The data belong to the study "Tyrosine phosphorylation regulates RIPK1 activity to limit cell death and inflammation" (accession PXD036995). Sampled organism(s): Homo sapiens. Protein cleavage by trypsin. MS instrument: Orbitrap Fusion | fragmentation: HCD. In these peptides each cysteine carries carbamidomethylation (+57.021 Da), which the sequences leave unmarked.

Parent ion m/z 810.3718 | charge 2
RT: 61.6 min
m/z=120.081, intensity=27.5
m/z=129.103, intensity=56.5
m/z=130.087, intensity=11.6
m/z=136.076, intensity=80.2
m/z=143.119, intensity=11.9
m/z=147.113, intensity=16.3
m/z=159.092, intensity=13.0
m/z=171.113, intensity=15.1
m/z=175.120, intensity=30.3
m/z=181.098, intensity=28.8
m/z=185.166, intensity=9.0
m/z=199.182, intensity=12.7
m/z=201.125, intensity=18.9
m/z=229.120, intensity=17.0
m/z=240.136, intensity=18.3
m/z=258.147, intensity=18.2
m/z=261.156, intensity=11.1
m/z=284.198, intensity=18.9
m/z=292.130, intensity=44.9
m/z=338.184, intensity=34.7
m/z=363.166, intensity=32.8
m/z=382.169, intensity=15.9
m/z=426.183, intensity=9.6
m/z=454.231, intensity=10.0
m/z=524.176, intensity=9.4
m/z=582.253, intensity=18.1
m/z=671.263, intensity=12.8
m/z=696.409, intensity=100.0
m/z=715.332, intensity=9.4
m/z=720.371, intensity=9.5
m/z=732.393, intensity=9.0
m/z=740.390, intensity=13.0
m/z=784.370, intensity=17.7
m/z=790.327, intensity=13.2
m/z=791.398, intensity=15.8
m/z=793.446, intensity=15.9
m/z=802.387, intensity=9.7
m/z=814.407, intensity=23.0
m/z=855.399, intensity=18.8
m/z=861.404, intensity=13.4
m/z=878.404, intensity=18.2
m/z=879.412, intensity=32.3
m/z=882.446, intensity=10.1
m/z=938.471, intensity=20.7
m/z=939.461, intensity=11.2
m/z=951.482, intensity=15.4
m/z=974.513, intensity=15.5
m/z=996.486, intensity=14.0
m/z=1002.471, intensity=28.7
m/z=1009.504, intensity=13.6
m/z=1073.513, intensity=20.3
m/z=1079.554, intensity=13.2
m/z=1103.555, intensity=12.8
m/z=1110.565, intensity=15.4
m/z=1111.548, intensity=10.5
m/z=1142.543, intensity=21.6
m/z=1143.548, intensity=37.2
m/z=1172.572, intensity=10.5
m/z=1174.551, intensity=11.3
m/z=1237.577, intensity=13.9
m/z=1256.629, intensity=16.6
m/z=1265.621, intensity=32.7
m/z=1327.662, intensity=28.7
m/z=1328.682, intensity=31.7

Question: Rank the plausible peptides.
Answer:
1) LDGCTAFALM(+15.99)YEGR (very high, 99%)

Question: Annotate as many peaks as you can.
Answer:
120.081 F immonium
136.076 Y immonium
175.120 y1
201.125 a2
229.120 b2
258.147 a3
720.371 y6-CH4SO
784.370 y6
855.399 y7
938.471 y8-CH4SO
1002.471 y8
1073.513 y9
1110.565 y10-CH4SO
1174.551 y10

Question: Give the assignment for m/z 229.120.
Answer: The ion b2 accounts for m/z 229.120: the first 2 residues (LD), charge 1+.